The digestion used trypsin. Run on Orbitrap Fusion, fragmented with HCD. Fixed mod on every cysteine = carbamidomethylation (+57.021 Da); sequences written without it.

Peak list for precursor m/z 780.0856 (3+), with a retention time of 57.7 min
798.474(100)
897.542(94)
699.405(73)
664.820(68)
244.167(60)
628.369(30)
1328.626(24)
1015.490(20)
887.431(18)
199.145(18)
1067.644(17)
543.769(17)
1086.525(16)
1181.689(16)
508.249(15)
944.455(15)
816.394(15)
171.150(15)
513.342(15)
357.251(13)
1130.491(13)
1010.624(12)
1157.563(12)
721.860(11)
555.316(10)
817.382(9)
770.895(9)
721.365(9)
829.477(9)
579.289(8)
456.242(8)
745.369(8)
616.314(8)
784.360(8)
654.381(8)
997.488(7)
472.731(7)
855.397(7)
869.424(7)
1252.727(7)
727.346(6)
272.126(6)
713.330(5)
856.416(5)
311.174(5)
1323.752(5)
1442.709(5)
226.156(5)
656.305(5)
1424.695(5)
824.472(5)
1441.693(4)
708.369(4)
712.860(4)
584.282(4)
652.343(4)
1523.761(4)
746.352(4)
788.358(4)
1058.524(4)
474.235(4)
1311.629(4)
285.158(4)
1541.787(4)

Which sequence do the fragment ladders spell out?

The precursor is at m/z 780.0856, its charge is 3+, and its neutral mass is 2337.235 Da.

y ladder, read from the C-terminal end, beginning with water plus a proton (19.018):
y2 244.167: +225.149 = a mass that would fit K + P
y3 357.251: +113.084 = L/I
y ion 513.342: +156.091 = a mass that would fit R, or G + V
y ion 628.369: +115.027 = tentatively D
y ion 699.405: +71.036 = A
y ion 798.474: +99.069 = V
y ion 897.542: +99.068 = V
y ion 1010.624: +113.082 = L/I
y ion 1067.644: +57.020 = G
y ion 1181.689: +114.045 = N
y ion 1252.727: +71.038 = A
y ion 1323.752: +71.025 = A
Taking the last y ion from MH+ leaves 1014.49 = an unresolved gap

The b series is read from the N-terminus and starts from a proton (1.007):
b2 199.145: +198.138 = tentatively V + V
b ion 474.235: +275.090 = a mass that would fit M(+15.99) + Q
b ion 616.314: +142.079 = tentatively A + A
b ion 816.394: +200.080 = a mass that would fit A + E
b ion 887.431: +71.037 = A
b ion 944.455: +57.024 = G
b ion 1015.490: +71.035 = A
b ion 1086.525: +71.035 = A
b ion 1157.563: +71.038 = A
b ion 1328.626: +171.063 = a mass that would fit G + N

What the steps support is (198.138 Da)(275.090 Da)(142.079 Da)(200.080 Da)AGAAANGLVVA(115.027 Da)(156.091 Da)L(225.149 Da); they leave the rest open. L stands for leucine or isoleucine, which have the same mass.

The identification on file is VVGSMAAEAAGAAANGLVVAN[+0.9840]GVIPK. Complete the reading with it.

198.138 Da is VV, whose residues add up to 198.137.
275.090 Da is GSM, whose residues add up to 275.094.
142.079 Da is AA, whose residues add up to 142.074.
200.080 Da is EA, whose residues add up to 200.080.
115.027 Da is N[+0.9840], whose residues add up to 115.027.
156.091 Da is GV, whose residues add up to 156.090.
225.149 Da is PK, whose residues add up to 225.148.
Whole peptide: calculated 2337.236 Da, measured 2337.235.

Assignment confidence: 0.99
Peak assignments: 798.474 (y(8)); 897.542 (y(9)); 699.405 (y(7)); 244.167 (y(2)); 628.369 (y(6)); 1328.626 (b(16)); 1015.490 (b(12)); 887.431 (b(10)); 199.145 (b(2)); 1067.644 (y(11)); 1086.525 (b(13)); 1181.689 (y(12)); 944.455 (b(11)); 816.394 (b(9)); 171.150 (a(2)); 513.342 (y(5)); 357.251 (y(3)); 1010.624 (y(10)); 1157.563 (b(14)); 616.314 (b(7)); 997.488 (b(12)-H2O); 869.424 (b(10)-H2O); 1252.727 (y(13)); 727.346 (b(8)-H2O); 272.126 (int(AAE)); 1323.752 (y(14)); 226.156 (y(2)-H2O); 1424.695 (b(17)-NH3); 1523.761 (b(18)-NH3); 474.235 (b(5)); 285.158 (int(NGL))